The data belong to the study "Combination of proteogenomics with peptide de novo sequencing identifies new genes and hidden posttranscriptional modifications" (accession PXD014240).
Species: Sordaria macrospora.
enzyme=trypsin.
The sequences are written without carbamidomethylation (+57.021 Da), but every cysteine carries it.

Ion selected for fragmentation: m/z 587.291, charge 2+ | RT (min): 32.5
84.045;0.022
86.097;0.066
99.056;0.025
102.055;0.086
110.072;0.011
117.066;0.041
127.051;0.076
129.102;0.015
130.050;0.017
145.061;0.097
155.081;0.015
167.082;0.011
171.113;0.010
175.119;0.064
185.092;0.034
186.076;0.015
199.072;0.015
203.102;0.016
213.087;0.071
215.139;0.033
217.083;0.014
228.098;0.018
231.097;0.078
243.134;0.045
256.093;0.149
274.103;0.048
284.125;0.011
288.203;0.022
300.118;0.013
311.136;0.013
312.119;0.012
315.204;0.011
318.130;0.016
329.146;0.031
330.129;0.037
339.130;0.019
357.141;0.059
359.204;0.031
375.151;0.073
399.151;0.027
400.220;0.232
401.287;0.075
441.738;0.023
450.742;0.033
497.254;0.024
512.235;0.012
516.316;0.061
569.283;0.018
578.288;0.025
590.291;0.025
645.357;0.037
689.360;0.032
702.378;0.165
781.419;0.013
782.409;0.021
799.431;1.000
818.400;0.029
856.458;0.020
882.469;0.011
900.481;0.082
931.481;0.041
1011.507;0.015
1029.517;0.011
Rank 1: GSETPGEDILR
Conf.: confident, 99%
Elemental formula: C48H80N14O20
Monoisotopic mass: 1172.5673 Da
Cleavages seen: 9 of 10
Measured neutral mass: 1172.567 Da
Residues whose order the peaks leave open: G1-S2
Fragment assignments:
y1: 175.119
y2: 288.203
y3: 401.287
y4: 516.316
y5: 645.357
y6: 702.378
y7: 799.431
y7 2+: 400.220
y8: 900.481
y8 2+: 450.742
y9: 1029.517
b2: 145.061
b3: 274.103
b4: 375.151
y7-H2O: 781.419
y7-NH3: 782.409
y8-H2O: 882.469
y8-H2O 2+: 441.738
y9-H2O: 1011.507
b2-H2O: 127.051
b3-H2O: 256.093
b4-H2O: 357.141
a2: 117.066
p-H2O 2+: 578.288
internal PG: 155.081
internal SE-H2O: 199.072
internal ET-CO: 203.102
internal ET-H2O: 213.087
internal SE: 217.083
internal ET: 231.097
internal PGE: 284.125
internal SET-H2O: 300.118
internal SET: 318.130
internal PGED: 399.151
internal PGEDI: 512.235
immonium E-H2O: 84.045
immonium L/I: 86.097
immonium E: 102.055